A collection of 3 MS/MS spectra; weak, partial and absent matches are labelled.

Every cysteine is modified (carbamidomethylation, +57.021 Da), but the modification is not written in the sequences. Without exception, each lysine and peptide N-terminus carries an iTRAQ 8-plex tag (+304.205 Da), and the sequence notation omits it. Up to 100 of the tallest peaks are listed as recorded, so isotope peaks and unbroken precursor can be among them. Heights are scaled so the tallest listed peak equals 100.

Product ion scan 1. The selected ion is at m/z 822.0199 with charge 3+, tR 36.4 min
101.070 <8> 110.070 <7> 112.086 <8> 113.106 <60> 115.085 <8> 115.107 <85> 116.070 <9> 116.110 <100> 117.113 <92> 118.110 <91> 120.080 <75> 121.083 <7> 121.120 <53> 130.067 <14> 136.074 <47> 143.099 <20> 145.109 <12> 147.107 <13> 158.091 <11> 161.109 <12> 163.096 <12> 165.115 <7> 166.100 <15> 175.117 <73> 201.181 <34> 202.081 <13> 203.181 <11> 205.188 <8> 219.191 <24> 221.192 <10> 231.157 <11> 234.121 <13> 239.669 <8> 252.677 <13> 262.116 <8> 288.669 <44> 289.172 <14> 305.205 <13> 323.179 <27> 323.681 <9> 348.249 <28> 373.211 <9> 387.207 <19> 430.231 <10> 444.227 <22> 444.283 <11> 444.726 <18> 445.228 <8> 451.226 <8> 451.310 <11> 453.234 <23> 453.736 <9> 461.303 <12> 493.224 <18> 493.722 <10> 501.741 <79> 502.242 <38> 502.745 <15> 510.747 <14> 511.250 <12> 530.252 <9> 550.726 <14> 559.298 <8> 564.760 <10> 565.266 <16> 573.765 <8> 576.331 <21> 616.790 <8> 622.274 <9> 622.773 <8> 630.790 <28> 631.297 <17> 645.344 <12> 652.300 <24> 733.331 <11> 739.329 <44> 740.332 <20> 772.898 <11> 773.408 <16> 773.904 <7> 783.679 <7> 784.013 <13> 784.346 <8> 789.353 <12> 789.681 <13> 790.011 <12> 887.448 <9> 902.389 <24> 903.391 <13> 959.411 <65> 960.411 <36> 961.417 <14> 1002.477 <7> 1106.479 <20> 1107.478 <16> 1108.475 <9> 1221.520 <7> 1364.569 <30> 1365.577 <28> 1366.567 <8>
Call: RDS(ph)QNN(deam)GSNFGYSSNFER - 90%
Error: -0.7 ppm
Intensity explained: 72%
Protein: Eukaryotic initiation factor 4B (eIF4B, Q7PLL3)
What each peak is: {"116.110": "reporter ion", "117.113": "reporter ion", "118.110": "reporter ion", "115.107": "reporter ion", "501.741": "b6-H3PO4++", "175.117": "y1", "959.411": "y8", "113.106": "reporter ion", "121.120": "reporter ion", "136.074": "immonium Y", "288.669": "b2++", "739.329": "y6", "502.242": "b6-H3PO4++ iso1", "960.411": "y8 iso1", "1364.569": "y12", "1365.577": "y12 iso1", "630.790": "b9-H3PO4++", "323.179": "b3-H3PO4++", "902.389": "y7", "652.300": "y5", "444.227": "b5-H3PO4++", "576.331": "b2", "1106.479": "y9", "740.332": "y6 iso1", "387.207": "b4-H3PO4++", "493.224": "b5++", "444.726": "b5-H3PO4++ iso1", "631.297": "b9-H3PO4++ iso1", "565.266": "y4", "773.408": "b4-H3PO4", "1107.478": "y9 iso1", "502.745": "b6-H3PO4++ iso2", "961.417": "y8 iso2", "550.726": "b6++", "289.172": "b2++ iso1", "234.121": "int(NF-CO)", "789.681": "p-H3PO4+++ iso1", "903.391": "y7 iso1", "202.081": "int(SN)", "789.353": "p-H3PO4+++", "461.303": "b1", "790.011": "p-H3PO4+++ iso2", "231.157": "b1++", "158.091": "y1-NH3", "493.722": "b5++ iso1", "1108.475": "y9 iso2", "530.252": "b7-H3PO4++", "323.681": "b3-H3PO4++ iso1", "887.448": "b5-H3PO4", "451.226": "y3", "573.765": "b8-H3PO4++", "101.070": "immonium Q", "112.086": "immonium R-NH3", "445.228": "b5-H3PO4++ iso2", "262.116": "int(NF)", "1002.477": "b6-H3PO4"}

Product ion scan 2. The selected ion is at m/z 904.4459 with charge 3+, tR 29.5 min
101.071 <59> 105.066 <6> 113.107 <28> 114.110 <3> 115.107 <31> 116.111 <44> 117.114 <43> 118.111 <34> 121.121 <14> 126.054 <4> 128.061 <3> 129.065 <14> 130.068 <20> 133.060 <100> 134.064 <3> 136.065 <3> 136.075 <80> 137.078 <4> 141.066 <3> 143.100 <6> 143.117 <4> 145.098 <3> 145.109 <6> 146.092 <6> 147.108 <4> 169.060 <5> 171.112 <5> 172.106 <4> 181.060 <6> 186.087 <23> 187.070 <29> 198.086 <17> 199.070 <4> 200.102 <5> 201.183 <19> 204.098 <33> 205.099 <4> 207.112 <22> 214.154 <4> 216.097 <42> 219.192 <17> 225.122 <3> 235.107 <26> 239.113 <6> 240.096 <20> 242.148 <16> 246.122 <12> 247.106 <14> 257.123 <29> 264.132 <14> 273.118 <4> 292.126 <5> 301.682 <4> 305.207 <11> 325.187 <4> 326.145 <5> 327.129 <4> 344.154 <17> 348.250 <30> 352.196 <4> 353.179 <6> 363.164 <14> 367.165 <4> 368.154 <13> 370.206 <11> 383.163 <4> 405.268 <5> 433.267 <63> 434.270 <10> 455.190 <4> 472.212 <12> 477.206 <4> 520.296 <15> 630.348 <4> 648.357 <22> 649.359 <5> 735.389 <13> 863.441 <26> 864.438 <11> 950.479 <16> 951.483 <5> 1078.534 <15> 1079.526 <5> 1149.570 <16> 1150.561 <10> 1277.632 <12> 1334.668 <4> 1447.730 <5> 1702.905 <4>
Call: QSQSQSQAQGLGQSQQQIQYAN - 99%
Error: -2.0 ppm
Intensity explained: 78%
Protein: GH11711p (CG17093, Q9VKT1)
What each peak is: {"133.060": "y1", "136.075": "immonium Y", "433.267": "b1", "101.071": "immonium Q", "116.111": "reporter ion", "117.114": "reporter ion", "216.097": "int(SQ)", "118.111": "reporter ion", "204.098": "y2", "115.107": "reporter ion", "257.123": "int(QQ)", "187.070": "y2-NH3", "113.107": "reporter ion", "863.441": "b5", "235.107": "int(YA)", "186.087": "y2-H2O", "648.357": "b3", "207.112": "int(YA-CO)", "344.154": "int(QSQ)", "198.086": "int(SQ-H2O)", "242.148": "int(QI)", "1149.570": "b8", "950.479": "b6", "520.296": "b2", "1078.534": "b7", "363.164": "int(QYA)", "264.132": "int(QY-CO)", "121.121": "reporter ion", "735.389": "b4", "1277.632": "b9", "472.212": "int(QSQQ)", "370.206": "int(QQI)", "864.438": "b5 iso1", "434.270": "b1 iso1", "951.483": "b6 iso1", "649.359": "b3 iso1", "171.112": "int(GL)", "326.145": "int(QSQ-H2O)", "200.102": "int(QA)", "292.126": "int(QY)", "1447.730": "b11", "405.268": "a1", "214.154": "int(QI-CO)", "273.118": "int(GQS)", "1334.668": "b10", "143.117": "int(GL-CO)", "367.165": "y3", "477.206": "y4-H2O", "205.099": "y2 iso1", "630.348": "b3-H2O", "172.106": "int(QA-CO)", "137.078": "immonium Y iso1", "114.110": "reporter ion", "134.064": "y1 iso1"}

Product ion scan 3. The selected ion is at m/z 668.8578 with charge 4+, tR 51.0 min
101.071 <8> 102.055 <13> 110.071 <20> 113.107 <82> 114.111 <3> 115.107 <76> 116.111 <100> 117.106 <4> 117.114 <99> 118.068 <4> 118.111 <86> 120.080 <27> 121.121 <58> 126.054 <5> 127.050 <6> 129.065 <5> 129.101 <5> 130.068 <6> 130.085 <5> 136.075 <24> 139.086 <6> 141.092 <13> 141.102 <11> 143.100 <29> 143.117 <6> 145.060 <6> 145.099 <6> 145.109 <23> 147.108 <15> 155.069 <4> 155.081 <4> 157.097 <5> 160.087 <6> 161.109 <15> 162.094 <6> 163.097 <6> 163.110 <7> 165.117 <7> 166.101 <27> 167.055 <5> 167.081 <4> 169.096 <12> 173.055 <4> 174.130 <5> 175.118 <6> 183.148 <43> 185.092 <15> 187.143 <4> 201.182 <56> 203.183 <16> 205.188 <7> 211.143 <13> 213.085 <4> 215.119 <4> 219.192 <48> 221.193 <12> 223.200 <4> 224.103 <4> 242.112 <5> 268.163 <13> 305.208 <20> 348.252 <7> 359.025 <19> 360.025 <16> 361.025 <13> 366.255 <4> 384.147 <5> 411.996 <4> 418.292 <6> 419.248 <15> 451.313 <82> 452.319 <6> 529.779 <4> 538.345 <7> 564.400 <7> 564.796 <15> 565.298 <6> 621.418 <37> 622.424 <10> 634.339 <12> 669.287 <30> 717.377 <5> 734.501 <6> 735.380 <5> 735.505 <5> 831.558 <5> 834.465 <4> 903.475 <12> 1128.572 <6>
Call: NSQTVS(ph)PGAITTGN(deam)GAPIGIK - 65% / NSQTVS(ph)PGAITTGNGAPIGIK as its M+1 isotope - 25%
Deamidation and a 13C precursor both add about 1 Da.
Protein: Catalase (Cat, P17336)
What each peak is, taking the likeliest candidate: {"116.111": "reporter ion", "117.114": "reporter ion", "118.111": "reporter ion", "451.313": "y1", "113.107": "reporter ion", "115.107": "reporter ion", "121.121": "reporter ion", "621.418": "y3", "305.208": "tag ion", "419.248": "b1", "268.163": "int(PIG)", "903.475": "b6-H3PO4", "634.339": "b3", "622.424": "y3 iso1", "101.071": "immonium Q", "564.400": "y2", "734.501": "y4", "1128.572": "b9-H3PO4", "452.319": "y1 iso1", "831.558": "y5", "735.380": "b4", "717.377": "b4-H2O", "735.505": "y4 iso1", "834.465": "b5", "117.106": "reporter ion", "114.111": "reporter ion"}

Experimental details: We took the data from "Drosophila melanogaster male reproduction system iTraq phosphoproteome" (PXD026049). The specimen is from Drosophila melanogaster. Experimental condition: material: male reproductive system (testis, accessory gland, ejaculatory duct, ejaculatory bulb); extract: TiO2 phosphopeptide enrichment; mixed conditions: Wolbachia wMel-infected and uninfected males, 3 replicates each. Proteins were subjected to digestion with trypsin. How were the spectra acquired? On Q Exactive HF, using HCD.